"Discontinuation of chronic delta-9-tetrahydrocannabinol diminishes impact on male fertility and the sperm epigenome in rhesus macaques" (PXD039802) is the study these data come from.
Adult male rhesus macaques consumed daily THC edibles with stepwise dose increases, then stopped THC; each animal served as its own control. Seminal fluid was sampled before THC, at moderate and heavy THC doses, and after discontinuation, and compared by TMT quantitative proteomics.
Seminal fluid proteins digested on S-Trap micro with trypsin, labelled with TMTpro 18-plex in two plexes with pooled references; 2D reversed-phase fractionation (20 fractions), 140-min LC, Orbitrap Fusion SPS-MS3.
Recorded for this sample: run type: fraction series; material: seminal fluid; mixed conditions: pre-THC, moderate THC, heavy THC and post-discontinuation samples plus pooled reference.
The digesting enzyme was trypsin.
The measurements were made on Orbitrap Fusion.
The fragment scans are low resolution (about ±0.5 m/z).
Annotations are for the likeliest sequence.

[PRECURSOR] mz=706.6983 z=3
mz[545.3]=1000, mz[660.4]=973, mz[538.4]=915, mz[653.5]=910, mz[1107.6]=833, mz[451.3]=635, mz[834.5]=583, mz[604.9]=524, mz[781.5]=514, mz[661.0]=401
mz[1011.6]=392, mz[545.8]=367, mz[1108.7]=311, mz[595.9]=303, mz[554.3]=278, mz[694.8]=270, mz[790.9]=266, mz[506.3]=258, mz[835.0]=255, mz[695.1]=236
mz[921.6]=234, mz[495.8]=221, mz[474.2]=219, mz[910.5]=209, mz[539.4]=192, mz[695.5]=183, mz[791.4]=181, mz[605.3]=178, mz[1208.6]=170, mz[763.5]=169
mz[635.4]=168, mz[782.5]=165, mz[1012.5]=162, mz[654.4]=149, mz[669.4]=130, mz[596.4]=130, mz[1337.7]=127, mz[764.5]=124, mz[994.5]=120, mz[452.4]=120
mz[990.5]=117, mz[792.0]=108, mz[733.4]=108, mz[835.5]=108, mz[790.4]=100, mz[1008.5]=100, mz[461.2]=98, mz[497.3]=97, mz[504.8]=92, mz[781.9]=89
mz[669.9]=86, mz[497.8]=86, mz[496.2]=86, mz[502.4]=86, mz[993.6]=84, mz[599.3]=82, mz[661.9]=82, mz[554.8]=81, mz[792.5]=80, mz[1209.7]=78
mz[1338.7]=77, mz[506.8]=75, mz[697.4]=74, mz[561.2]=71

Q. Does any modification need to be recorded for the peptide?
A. Yes, it bears a TMTpro tag on the N-terminus and a TMTpro tag on K14.

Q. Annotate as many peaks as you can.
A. 451.3: y1 +K(+304.21) | 538.4: y2 +S | 653.5: y3 +D | 781.5: y4 +Q | 910.5: y5 +E | 1011.6: y6 +T | 599.3: y8²⁺ +SV | 792.5: b5 | 921.6: b6 +E | 1008.5: b7 +S | 504.8: b7²⁺ | 1107.6: b8 +V | 554.3: b8²⁺ | 1208.6: b9 +T | 604.9: b9²⁺ | 1337.7: b10 +E | 669.4: b10²⁺ | 733.4: b11²⁺ +Q | 790.9: b12²⁺ +D | 834.5: b13²⁺ +S | 635.4: y3-H2O | 763.5: y4-H2O | 993.6: y6-H2O | 990.5: b7-H2O | 495.8: b7-H2O²⁺ | 545.3: b8-H2O²⁺ | 595.9: b9-H2O²⁺ | 660.4: b10-H2O²⁺ | 781.9: b12-H2O²⁺ | 452.4: y1 iso1 | 539.4: y2 iso1 | 654.4: y3 iso1 | 1012.5: y6 iso1 | 1108.7: b8 iso1 | 1209.7: b9 iso1 | 1338.7: b10 iso1

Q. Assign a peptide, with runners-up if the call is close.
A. (+304.21)-TGNSQESVTEQDSK(+304.21) (99%)

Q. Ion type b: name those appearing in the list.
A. b5, b6, b7, b8, b9, b10, b11, b12 and b13.